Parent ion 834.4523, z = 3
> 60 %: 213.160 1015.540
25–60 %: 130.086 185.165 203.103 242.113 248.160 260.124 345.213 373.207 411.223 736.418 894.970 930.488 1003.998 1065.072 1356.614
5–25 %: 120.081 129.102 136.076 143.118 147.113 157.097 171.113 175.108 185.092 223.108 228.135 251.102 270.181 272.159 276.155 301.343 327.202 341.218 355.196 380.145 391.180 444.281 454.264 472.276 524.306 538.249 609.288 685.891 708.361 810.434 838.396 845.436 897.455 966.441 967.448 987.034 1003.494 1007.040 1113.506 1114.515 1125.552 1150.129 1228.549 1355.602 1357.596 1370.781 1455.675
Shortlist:
- TTGLVGLAVCDTPHERLTILYTK 0.99
PTMs: none
Monoisotopic mass: 2500.3359 Da
Matched intensity: 62%
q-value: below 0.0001
Neutral mass: 2500.335 Da
Peak labels: 129.10: y1-H2O, 130.09: y1-NH3, 136.08: immonium Y, 143.12: int. GL-CO, 147.11: y1, 157.10: int. VG, 171.11: int. GL, 175.11: a2, 185.09: b2-H2O, 203.10: b2, 242.11: b3-H2O, 248.16: y2, 260.12: b3, 270.18: int. GLV, 272.16: int. TGL, 327.20: int. GLVG, 341.22: int. VGLA, 345.21: a4, 355.20: b4-H2O, 373.21: b4, 411.22: y3, 444.28: a5, 454.26: b5-H2O, 472.28: b5, 524.31: y4, 685.89: y11++, 736.42: y12++, 845.44: y14++, 894.97: y15++, 930.49: y16++, 987.03: y17++, 1015.54: y18++, 1065.07: y19++, 1150.13: y21++, 1370.78: y11
Likely interfering peptide: VLVGANFEEVAFDEK/2 at m/z 833.92, with 213.16: b2, 276.16: y2, 391.18: y3, 538.25: y4, 609.29: y5, 708.36: y6, 966.44: y8, 1113.51: y9

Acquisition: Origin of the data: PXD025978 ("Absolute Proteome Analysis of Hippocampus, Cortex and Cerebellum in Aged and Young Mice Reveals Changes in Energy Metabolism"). Sample: Mus musculus. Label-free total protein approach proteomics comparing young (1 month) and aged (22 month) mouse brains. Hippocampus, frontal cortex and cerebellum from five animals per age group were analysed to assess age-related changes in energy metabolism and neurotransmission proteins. Experimental condition: strain: C57BL/10J; extract: SDS lysate, MED FASP LysC and trypsin digest. Protein cleavage by trypsin. MS/MS on Q Exactive HF, fragmentation by HCD.